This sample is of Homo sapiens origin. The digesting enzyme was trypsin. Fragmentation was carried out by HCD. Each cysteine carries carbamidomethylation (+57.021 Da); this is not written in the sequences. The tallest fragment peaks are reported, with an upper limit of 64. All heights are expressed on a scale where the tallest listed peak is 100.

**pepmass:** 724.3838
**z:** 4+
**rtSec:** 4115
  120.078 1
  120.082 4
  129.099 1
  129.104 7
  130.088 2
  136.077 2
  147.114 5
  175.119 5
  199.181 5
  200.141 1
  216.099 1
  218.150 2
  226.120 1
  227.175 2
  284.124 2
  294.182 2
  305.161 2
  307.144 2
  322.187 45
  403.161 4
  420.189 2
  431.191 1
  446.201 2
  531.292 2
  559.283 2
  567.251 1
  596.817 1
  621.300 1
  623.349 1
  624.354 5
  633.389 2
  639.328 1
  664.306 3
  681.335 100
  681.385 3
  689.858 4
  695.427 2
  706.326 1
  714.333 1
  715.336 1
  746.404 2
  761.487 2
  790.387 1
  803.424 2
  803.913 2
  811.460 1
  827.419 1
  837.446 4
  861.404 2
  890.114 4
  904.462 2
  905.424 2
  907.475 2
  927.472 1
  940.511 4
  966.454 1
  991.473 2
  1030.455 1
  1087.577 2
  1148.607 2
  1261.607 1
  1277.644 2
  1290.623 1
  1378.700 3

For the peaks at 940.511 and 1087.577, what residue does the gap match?
The gap equals 147.066 and corresponds to phenylalanine (F), which has a residue mass of 147.068.

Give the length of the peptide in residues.
It has 25 residues.

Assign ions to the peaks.
- 147.114: y1 +K
- 218.150: y2 +A
- 633.389: y6
- 761.487: y7 +K
- 1148.607: y10 +EEE
- 1277.644: y11 +E
- 639.328: y11(2+)
- 1378.700: y12 +T
- 689.858: y12(2+)
- 746.404: y13(2+) +L
- 803.424: y14(2+) +N
- 904.462: y16(2+) +TT
- 890.114: y23(3+)
- 227.175: b2 +LL
- 811.460: b7
- 940.511: b8 +E
- 1087.577: b9 +F
- 129.104: y1-18
- 130.088: y1-17
- 200.141: y2-18
- 681.335: y12-17(2+)
- 199.181: a2
- 216.099: TN internal
- 120.082: immonium F

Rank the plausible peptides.
LLEDRIAEFTTNLTEEEEKSKSLAK
Probability: 99%

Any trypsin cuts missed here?
The enzyme failed to cut after R5, K19 and K21, giving a count of 3.

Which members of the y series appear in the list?
y1, y2, y6, y7, y10, y11, y12, y13, y14, y16 and y23.